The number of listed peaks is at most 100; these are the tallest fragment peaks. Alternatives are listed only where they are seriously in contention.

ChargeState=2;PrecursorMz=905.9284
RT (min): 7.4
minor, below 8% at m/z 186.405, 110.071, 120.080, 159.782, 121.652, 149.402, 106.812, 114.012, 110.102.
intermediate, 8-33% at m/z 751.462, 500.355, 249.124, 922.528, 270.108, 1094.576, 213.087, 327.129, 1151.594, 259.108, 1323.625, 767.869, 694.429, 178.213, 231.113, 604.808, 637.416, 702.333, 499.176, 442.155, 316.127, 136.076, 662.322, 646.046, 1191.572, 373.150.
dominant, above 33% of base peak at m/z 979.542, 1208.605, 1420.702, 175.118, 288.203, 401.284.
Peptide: EFGGPDGGDGGNGGHVILR
Confidence in the match: firm, 99%
Formula: C76H115N25O27
Precursor mass error: +1.6 ppm
Bond coverage: 15 of 18
Neutral mass: 1809.842 Da
Fragment annotation: 110.07 = imm(H), 120.08 = imm(F), 175.12 = y1, 213.09 = internal PD, 249.12 = a2, 259.11 = b2-18, 270.11 = internal GPD, 288.20 = y2, 316.13 = b3-18, 327.13 = internal GGPD, 373.15 = b4-18, 401.28 = y3, 442.16 = internal PDGGD, 499.18 = internal PDGGDG, 500.36 = y4, 604.81 = y13^2+, 637.42 = y5, 662.32 = y14^2+, 694.43 = y6, 702.33 = y15-17^2+, 751.46 = y7, 767.87 = y17^2+, 922.53 = y9, 979.54 = y10, 1094.58 = y11, 1151.59 = y12, 1191.57 = y13-17, 1208.61 = y13, 1323.63 = y14, 1420.70 = y15

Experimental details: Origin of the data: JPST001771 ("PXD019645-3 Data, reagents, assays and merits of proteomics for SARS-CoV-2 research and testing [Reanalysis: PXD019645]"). Recorded for this sample: material: cells. Digestion of the proteins employed trypsin. Acquisition instrument: Orbitrap Fusion Lumos.